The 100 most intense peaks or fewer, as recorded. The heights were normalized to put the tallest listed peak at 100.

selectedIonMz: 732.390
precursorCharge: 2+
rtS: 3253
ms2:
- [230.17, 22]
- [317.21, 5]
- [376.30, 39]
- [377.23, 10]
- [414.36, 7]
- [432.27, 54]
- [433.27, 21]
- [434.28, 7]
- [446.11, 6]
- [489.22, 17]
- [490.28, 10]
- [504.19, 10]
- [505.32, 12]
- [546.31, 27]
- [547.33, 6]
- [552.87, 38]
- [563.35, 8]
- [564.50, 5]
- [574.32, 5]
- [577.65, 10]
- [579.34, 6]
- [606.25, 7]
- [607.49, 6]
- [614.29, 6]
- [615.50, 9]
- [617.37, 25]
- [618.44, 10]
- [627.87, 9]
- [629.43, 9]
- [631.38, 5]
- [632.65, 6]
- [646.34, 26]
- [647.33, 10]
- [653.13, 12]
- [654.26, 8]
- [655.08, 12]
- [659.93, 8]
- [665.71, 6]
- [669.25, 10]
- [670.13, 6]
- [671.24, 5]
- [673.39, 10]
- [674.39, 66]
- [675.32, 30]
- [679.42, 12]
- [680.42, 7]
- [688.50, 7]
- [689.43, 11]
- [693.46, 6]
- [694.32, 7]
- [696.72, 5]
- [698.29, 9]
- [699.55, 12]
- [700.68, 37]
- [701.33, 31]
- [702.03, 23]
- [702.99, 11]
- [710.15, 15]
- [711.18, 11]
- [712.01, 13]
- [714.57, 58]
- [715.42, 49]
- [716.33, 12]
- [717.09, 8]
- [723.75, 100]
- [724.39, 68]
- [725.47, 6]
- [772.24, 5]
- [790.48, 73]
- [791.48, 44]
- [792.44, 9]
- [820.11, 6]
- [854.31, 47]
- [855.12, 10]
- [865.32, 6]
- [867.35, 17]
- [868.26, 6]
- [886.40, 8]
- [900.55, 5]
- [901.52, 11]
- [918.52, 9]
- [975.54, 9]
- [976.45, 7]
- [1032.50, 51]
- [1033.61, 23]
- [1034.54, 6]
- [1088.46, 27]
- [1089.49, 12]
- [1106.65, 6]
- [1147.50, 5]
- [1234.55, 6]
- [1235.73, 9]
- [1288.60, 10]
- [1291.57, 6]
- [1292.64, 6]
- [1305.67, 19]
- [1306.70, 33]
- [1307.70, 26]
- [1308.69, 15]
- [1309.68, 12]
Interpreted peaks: 317.21 (b1); 376.30 (y1); 377.23 (y1 13C); 414.36 (b2-H2O); 432.27 (b2); 433.27 (b2 13C); 505.32 (y2); 546.31 (b3); 547.33 (b3 13C); 574.32 (y8++); 606.25 (y3); 646.34 (a4); 674.39 (b4); 675.32 (b4 13C); 693.46 (y4); 723.75 (parent-H2O++); 790.48 (y5); 791.48 (y5 13C); 900.55 (y6-H2O); 901.52 (y6-NH3); 918.52 (y6); 1032.50 (y7); 1033.61 (y7 13C); 1088.46 (b8); 1089.49 (b8 13C)
Proposed peptide: (tmt)-SDNQPSTEK(tmt)
Confidence: very high, 99%
Mods: a TMT 6/10/11-plex tag on the N-terminus and a TMT 6/10/11-plex tag on K9
Intensity explained: 40%
Cleavages seen: 8 of 8
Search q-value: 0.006
Measured neutral mass: 1462.765 Da
Order not shown by the fragments: none

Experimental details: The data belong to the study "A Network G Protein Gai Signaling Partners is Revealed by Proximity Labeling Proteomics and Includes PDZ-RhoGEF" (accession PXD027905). Sample: Homo sapiens. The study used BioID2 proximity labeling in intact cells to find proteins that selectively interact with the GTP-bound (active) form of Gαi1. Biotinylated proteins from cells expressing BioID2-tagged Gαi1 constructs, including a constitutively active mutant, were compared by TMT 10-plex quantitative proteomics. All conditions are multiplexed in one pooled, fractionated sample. For digestion, trypsin was used. Precursors were fragmented using CID; instrument: Orbitrap Fusion. The fragment scans are low resolution (about ±0.5 m/z).